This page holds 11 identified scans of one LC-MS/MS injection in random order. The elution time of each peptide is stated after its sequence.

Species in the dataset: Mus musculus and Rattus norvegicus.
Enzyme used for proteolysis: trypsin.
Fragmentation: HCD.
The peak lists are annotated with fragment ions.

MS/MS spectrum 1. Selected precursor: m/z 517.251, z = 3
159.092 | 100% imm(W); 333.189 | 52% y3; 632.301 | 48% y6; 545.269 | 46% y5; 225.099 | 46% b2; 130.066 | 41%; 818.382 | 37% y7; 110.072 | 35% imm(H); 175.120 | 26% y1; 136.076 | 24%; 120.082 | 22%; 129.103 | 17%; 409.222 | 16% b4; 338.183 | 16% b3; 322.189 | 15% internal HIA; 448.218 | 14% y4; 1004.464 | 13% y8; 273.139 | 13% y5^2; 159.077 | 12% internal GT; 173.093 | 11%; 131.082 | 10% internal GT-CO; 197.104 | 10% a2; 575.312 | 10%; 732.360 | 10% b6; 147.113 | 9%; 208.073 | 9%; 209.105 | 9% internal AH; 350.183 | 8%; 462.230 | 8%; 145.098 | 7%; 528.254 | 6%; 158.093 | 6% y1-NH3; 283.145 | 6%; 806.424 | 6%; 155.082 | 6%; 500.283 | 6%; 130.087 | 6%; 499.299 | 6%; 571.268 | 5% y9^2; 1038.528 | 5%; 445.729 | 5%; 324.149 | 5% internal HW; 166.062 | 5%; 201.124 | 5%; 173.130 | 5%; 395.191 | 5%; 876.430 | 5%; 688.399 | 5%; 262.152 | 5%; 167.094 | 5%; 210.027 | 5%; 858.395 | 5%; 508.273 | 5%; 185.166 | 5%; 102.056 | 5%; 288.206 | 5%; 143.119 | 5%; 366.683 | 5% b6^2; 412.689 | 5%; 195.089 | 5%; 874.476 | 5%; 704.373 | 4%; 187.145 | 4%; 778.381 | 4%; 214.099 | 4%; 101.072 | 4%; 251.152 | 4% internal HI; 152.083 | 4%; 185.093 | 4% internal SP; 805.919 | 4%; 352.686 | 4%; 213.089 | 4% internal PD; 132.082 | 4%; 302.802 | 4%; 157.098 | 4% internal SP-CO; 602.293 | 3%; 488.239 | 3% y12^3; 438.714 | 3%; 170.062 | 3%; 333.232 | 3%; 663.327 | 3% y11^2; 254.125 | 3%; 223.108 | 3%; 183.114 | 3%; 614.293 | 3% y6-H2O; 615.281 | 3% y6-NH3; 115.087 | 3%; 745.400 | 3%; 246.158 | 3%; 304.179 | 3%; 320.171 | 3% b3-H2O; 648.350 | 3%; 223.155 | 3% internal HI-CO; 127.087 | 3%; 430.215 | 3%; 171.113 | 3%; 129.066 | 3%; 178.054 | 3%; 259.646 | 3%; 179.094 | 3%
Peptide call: SHIAHWWSPDGTR
Confidence: very strong
Not ruled out: none
RT: 41.5 min

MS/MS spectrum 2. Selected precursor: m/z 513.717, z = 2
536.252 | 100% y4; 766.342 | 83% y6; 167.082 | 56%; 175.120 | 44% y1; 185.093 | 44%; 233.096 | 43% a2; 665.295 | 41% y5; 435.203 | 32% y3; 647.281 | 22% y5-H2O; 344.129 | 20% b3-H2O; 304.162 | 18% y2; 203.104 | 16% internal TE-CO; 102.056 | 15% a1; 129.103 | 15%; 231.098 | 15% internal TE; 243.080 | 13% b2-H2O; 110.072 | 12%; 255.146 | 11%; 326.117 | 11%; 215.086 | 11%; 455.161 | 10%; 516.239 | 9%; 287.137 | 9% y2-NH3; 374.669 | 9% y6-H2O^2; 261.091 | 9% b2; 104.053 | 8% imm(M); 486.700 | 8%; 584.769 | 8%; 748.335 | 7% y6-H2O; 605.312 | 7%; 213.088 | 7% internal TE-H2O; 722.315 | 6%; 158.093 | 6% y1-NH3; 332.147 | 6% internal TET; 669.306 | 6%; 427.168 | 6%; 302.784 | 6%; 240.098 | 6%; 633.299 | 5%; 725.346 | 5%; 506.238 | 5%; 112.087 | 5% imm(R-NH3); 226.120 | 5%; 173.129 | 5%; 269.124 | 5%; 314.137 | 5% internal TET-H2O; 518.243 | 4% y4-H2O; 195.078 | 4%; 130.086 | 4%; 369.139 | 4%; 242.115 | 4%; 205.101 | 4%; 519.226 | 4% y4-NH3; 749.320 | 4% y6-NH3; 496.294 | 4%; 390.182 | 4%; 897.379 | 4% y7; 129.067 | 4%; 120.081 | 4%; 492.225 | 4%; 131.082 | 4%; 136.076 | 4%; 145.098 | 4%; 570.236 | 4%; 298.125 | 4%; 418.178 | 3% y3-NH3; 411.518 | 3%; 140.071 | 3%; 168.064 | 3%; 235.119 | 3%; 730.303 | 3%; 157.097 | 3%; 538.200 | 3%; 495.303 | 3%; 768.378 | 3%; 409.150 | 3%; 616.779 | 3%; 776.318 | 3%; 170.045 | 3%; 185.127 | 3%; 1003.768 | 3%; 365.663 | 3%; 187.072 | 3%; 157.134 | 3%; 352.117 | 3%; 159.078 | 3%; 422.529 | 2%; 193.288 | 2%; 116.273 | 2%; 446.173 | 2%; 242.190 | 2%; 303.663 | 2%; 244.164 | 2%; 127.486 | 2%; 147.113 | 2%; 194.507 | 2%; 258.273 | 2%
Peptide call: EMTETMER
Confidence: very strong
Not ruled out: none
RT: 24.3 min

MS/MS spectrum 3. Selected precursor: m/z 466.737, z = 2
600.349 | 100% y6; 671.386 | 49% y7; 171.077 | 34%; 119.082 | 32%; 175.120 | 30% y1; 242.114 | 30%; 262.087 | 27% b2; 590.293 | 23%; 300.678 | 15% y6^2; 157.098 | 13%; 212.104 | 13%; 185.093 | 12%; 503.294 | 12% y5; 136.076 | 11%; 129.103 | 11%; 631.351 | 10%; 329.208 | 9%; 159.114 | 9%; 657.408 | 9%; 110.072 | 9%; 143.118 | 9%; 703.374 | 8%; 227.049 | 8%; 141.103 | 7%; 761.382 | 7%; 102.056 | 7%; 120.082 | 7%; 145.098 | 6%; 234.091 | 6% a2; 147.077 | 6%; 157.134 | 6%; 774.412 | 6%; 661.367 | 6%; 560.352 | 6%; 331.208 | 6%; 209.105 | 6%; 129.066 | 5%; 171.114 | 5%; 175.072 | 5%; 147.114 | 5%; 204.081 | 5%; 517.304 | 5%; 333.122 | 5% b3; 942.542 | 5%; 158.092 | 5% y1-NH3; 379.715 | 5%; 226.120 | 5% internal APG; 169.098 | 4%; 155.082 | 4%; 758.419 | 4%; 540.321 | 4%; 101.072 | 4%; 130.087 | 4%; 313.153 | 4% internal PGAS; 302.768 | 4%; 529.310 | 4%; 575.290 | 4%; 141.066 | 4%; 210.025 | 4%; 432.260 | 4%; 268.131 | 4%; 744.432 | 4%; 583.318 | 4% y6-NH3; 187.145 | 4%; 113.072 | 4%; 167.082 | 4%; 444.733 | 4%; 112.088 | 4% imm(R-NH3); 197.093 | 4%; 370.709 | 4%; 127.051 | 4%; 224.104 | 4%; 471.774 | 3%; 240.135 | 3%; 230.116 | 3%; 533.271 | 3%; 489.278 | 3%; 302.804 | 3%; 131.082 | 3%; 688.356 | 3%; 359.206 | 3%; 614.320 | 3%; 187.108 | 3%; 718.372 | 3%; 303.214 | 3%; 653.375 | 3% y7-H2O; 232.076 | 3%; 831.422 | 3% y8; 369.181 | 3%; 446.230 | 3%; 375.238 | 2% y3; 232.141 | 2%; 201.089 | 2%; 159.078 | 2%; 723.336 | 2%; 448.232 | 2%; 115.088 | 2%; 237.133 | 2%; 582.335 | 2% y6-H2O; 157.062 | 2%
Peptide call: TC(cam)APGASLR
Confidence: very strong
Not ruled out: none
Apparently also in the isolation window: ASALGSDGVR, charge 2, m/z 466.75; its peaks: b2 159.078, b3 230.116, y3 331.208, y5 533.271, y6 590.293, y7 703.374, y8 774.412
RT: 24.1 min

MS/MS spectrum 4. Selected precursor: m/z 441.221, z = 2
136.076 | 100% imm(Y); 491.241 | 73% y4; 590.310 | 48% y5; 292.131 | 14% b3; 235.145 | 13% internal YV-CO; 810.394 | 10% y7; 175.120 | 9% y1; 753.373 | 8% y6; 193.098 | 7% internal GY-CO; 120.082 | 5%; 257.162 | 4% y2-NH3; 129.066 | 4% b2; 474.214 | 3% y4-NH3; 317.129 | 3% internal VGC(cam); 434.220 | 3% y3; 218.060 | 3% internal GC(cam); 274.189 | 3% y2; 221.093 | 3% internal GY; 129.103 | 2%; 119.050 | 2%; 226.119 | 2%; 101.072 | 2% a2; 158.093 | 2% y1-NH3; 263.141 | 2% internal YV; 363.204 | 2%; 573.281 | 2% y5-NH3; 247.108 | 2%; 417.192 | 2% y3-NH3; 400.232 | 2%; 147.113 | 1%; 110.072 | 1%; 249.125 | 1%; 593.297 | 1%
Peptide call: AGYVGC(cam)VR
Confidence: very strong
Not ruled out: none
RT: 26.1 min

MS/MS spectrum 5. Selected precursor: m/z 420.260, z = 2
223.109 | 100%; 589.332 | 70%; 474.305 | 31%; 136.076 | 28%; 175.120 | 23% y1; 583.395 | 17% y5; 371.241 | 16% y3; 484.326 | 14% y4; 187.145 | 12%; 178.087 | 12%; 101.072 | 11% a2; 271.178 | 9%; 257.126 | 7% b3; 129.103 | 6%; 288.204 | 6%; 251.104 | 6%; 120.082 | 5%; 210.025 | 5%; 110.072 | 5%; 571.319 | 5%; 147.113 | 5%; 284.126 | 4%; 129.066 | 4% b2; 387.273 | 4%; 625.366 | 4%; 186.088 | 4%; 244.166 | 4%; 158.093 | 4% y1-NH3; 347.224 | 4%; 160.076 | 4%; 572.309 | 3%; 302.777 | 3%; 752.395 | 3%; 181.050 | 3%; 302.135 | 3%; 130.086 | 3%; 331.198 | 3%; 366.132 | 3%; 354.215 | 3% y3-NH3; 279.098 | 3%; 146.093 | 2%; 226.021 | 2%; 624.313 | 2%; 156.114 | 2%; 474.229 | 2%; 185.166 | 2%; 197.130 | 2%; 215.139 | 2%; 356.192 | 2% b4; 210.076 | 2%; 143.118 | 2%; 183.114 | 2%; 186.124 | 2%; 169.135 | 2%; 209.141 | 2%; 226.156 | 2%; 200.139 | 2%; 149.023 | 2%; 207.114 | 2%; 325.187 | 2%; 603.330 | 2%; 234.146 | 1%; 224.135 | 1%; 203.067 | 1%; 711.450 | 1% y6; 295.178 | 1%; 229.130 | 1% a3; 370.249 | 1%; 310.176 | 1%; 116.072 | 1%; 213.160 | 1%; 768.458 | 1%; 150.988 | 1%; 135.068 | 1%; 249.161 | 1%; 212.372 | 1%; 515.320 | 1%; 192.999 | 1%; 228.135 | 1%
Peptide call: AGQVLPVR
Confidence: very strong
Not ruled out: none
Apparently also in the isolation window: SYDSVIR, charge 2, m/z 420.22; its peaks: b2 251.104, y2 288.204, b3 366.132, y3 387.273, y4 474.305, y5 589.332, y6 752.395
RT: 31.4 min

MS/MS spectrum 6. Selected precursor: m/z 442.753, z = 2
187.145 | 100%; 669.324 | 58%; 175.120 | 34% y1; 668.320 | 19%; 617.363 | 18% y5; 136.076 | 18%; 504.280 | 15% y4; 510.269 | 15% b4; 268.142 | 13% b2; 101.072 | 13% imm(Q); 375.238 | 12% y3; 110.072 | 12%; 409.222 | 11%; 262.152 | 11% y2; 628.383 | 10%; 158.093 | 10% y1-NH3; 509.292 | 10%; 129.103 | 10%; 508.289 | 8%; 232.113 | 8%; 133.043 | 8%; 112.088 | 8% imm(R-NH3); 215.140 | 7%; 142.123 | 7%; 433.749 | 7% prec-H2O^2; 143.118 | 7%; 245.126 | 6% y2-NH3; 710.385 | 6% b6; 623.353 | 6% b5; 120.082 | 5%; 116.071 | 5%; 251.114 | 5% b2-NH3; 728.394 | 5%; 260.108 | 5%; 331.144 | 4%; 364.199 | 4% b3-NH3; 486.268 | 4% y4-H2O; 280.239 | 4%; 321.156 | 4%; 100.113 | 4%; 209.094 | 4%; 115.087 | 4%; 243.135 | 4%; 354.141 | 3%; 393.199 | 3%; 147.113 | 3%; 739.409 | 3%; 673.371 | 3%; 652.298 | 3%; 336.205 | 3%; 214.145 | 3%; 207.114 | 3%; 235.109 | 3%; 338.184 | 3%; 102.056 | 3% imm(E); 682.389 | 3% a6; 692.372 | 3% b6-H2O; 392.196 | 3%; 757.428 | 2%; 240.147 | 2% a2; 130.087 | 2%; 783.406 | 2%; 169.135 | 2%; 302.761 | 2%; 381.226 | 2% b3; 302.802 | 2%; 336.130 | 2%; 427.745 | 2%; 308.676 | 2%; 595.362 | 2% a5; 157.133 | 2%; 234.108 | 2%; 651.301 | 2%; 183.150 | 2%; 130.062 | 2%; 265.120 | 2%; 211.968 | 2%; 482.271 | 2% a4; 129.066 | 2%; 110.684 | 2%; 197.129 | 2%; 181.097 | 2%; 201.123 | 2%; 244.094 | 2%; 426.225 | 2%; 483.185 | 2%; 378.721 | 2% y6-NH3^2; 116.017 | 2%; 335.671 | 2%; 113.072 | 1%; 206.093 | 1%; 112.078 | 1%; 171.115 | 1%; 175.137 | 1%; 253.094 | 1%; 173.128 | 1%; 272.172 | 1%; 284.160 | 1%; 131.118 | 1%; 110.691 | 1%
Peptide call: (pyro)-QRIEISR
Confidence: very strong
Not ruled out: none
RT: 32.9 min

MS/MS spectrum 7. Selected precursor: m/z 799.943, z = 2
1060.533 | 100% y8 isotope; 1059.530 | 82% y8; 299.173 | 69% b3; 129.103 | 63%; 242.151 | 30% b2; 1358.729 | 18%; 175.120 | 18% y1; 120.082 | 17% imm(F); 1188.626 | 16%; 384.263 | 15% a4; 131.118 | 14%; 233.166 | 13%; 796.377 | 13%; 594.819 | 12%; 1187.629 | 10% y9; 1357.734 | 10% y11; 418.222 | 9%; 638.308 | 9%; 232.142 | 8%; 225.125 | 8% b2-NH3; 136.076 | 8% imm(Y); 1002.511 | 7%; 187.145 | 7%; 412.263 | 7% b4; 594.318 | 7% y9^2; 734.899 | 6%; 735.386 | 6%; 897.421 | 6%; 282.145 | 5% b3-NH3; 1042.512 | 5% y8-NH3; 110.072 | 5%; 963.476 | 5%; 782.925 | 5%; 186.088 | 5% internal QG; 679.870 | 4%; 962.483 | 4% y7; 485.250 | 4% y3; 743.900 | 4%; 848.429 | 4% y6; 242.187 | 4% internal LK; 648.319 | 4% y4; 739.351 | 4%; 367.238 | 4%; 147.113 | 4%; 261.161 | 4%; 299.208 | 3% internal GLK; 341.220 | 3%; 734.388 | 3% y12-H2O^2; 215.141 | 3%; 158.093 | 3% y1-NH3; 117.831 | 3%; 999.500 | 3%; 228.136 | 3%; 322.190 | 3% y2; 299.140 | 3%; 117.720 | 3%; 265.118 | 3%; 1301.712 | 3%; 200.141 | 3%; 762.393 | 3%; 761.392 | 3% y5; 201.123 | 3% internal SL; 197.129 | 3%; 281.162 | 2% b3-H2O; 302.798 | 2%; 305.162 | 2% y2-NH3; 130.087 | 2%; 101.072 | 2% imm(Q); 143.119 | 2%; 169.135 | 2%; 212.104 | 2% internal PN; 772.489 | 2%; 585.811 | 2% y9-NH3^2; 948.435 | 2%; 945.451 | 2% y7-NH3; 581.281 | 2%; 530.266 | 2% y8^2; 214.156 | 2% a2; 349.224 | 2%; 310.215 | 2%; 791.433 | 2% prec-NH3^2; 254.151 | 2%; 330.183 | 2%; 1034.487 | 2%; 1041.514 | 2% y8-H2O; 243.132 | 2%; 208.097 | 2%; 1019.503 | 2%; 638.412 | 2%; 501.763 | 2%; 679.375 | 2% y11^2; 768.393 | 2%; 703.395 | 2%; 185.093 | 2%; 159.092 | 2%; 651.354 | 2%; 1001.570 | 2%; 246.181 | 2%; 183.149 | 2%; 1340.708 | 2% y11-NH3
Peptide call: LQGLKPNSLYYFR
Confidence: very strong
Not ruled out: none
RT: 53.4 min

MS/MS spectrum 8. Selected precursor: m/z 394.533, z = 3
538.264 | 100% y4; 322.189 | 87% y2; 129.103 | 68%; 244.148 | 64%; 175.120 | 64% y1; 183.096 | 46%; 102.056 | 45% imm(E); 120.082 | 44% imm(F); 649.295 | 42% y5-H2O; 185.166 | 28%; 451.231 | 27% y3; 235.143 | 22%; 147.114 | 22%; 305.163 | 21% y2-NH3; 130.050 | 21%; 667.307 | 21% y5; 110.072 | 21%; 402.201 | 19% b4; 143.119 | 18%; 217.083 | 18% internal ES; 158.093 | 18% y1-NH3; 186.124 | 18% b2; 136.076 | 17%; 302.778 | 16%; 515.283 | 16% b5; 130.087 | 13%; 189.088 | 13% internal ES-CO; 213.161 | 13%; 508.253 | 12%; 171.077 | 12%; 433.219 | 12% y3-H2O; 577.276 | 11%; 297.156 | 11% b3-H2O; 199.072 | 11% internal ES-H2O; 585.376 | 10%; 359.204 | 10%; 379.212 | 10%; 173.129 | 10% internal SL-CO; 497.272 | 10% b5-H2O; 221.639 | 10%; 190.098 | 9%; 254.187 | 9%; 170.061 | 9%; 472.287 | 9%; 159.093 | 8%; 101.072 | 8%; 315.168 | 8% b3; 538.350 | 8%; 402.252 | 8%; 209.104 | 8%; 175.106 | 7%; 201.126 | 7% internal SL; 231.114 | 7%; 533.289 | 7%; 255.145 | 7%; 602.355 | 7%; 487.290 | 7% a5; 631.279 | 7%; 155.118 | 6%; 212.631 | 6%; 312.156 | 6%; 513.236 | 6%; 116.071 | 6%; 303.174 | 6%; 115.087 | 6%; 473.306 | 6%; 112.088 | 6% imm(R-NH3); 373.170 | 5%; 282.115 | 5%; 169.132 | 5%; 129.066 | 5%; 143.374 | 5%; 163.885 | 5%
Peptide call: GKESLESEFR
Confidence: very strong
Not ruled out: none
RT: 33.4 min

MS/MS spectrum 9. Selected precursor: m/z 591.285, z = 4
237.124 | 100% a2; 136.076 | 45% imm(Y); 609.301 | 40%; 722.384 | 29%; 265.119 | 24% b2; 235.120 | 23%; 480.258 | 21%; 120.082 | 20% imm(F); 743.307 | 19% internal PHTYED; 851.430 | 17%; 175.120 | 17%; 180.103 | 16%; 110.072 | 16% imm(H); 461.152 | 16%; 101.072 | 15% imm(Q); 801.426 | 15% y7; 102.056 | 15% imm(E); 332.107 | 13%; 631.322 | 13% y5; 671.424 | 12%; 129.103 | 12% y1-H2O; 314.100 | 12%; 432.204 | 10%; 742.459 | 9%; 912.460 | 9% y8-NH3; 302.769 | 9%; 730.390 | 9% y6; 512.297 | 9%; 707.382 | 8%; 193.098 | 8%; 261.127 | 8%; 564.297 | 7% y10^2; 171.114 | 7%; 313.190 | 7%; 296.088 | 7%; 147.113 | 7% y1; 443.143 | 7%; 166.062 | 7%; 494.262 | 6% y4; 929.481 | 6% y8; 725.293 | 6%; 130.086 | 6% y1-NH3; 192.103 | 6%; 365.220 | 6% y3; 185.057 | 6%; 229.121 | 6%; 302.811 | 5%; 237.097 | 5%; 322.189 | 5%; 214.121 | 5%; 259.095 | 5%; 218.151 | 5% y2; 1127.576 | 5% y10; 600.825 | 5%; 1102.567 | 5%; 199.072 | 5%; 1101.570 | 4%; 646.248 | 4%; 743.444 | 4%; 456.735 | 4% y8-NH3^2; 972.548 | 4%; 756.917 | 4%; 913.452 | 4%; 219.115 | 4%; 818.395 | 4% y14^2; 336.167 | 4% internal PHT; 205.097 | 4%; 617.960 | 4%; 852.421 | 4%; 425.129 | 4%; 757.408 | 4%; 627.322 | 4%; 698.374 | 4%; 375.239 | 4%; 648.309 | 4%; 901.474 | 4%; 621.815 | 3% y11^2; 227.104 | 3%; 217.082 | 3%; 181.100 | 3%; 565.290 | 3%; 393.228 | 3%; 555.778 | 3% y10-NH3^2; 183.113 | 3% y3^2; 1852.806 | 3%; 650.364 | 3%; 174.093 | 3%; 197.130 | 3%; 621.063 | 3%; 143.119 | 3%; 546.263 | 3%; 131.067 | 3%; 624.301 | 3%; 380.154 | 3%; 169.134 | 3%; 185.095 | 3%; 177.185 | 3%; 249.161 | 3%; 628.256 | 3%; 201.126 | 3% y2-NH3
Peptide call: TYIDPHTYEDPTQAVHEFAK
Confidence: very strong
Not ruled out: none
RT: 54.4 min

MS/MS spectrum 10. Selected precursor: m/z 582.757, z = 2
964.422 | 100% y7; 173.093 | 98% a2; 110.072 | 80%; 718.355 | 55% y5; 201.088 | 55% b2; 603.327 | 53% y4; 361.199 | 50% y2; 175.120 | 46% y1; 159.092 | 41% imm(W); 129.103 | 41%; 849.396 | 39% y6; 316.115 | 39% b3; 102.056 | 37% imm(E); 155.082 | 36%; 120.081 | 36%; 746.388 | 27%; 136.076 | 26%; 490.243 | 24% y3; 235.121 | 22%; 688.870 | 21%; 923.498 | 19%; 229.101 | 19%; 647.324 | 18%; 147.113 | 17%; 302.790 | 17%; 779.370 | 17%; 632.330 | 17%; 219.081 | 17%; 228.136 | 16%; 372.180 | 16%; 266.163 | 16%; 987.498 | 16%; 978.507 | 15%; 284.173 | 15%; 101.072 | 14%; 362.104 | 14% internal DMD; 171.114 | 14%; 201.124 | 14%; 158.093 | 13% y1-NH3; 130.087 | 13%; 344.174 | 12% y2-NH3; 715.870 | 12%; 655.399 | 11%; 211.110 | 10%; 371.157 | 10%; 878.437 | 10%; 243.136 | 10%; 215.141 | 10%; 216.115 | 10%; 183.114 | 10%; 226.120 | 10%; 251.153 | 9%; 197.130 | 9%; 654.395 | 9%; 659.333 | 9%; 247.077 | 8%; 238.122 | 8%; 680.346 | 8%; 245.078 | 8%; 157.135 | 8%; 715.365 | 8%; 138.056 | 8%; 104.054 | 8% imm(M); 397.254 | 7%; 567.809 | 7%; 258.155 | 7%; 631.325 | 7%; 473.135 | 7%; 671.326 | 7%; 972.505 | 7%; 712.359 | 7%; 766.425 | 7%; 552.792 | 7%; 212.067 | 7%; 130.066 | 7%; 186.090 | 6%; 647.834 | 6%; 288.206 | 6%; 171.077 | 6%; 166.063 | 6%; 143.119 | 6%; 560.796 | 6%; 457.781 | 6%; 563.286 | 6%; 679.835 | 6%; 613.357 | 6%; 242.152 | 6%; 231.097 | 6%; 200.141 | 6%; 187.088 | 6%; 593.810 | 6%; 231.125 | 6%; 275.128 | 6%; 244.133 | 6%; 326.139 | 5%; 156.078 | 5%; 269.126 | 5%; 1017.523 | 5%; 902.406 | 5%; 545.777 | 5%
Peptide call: AEDMDLEWR
Confidence: very strong
Not ruled out: none
RT: 49.8 min

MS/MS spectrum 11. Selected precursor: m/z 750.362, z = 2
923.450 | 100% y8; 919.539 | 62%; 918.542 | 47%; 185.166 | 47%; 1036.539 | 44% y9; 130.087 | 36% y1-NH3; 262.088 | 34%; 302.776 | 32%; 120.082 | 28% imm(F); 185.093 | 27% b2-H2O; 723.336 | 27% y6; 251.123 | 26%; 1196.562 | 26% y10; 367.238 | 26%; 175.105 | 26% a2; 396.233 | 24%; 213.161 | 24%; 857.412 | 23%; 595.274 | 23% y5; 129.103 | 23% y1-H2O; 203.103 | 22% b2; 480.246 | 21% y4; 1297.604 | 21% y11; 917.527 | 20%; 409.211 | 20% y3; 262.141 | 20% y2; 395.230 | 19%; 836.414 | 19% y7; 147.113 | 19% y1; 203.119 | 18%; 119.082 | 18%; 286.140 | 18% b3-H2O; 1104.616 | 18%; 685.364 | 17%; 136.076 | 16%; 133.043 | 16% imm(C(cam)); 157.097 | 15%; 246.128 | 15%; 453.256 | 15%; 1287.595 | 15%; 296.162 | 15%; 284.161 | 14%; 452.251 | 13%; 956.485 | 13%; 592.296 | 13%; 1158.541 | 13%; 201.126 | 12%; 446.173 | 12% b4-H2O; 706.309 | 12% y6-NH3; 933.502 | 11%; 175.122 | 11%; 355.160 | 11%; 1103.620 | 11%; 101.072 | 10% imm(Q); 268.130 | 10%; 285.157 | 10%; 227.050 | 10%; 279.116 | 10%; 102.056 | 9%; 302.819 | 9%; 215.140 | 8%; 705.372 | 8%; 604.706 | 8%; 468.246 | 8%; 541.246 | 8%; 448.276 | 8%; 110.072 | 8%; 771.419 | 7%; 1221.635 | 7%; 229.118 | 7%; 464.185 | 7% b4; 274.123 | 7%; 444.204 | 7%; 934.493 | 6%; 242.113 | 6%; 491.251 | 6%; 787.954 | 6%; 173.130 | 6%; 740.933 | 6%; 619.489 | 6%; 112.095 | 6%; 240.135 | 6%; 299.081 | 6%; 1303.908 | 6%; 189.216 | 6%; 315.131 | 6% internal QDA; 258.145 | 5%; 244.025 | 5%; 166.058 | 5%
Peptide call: TTTC(cam)ISLQDAFDK
Confidence: very strong
Not ruled out: none
RT: 53.5 min